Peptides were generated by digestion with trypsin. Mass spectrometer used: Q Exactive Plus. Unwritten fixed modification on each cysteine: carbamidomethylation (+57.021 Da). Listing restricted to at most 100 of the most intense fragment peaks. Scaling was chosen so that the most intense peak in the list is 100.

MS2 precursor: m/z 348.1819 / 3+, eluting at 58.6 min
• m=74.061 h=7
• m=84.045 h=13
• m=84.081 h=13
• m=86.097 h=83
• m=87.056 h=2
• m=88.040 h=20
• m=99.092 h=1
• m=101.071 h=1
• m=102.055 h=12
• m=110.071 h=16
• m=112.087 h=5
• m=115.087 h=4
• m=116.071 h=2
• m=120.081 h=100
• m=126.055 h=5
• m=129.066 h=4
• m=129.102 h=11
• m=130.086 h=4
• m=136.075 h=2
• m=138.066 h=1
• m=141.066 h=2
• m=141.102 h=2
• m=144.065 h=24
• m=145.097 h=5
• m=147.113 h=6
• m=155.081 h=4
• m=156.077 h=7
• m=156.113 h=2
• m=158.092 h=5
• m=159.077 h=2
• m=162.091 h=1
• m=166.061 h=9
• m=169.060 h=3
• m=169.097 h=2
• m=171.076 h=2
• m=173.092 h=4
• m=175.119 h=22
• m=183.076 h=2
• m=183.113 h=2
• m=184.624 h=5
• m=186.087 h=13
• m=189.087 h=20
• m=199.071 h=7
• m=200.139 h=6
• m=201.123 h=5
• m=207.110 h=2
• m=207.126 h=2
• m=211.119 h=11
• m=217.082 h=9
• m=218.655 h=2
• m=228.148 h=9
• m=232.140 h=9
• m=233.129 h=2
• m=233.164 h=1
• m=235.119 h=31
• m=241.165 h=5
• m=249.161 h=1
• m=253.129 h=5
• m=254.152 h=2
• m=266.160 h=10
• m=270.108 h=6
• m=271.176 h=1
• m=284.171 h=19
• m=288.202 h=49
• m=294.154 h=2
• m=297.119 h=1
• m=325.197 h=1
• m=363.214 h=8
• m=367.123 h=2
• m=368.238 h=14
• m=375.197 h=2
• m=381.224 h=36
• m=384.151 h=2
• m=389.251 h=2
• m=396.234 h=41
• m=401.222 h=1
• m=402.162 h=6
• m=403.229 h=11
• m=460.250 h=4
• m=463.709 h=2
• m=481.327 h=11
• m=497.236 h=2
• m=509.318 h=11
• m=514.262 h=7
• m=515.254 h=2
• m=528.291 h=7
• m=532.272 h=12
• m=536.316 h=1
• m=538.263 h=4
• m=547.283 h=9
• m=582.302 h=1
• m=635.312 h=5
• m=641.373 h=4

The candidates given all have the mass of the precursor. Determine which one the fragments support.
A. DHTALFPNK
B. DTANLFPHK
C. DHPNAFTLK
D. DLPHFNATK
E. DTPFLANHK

B; DTANLFPHK. b and y ions with a match: 3 for A, 8 for B, 2 for C, 2 for D and 4 for E.

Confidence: 99%
Peak labels:
| m/z | ion |
|---|---|
| 74.061 | y1^2 |
| 84.081 | immonium K-NH3 |
| 86.097 | immonium L/I |
| 87.056 | immonium N |
| 88.040 | a1 |
| 110.071 | immonium H |
| 120.081 | immonium F |
| 129.102 | y1-H2O |
| 130.086 | y1-NH3 |
| 145.097 | internal-TA-CO |
| 147.113 | y1 |
| 155.081 | internal-TA-H2O |
| 158.092 | internal-AN-CO |
| 173.092 | internal-TA |
| 186.087 | internal-AN |
| 189.087 | a2 |
| 199.071 | b2-H2O |
| 207.126 | internal-PH-CO |
| 217.082 | b2 |
| 235.119 | internal-PH |
| 266.160 | y2-H2O |
| 270.108 | b3-H2O |
| 284.171 | y2 |
| 363.214 | y3-H2O |
| 381.224 | y3 |
| 384.151 | b4-H2O |
| 402.162 | b4 |
| 497.236 | b5-H2O |
| 528.291 | y4 |
| 641.373 | y5 |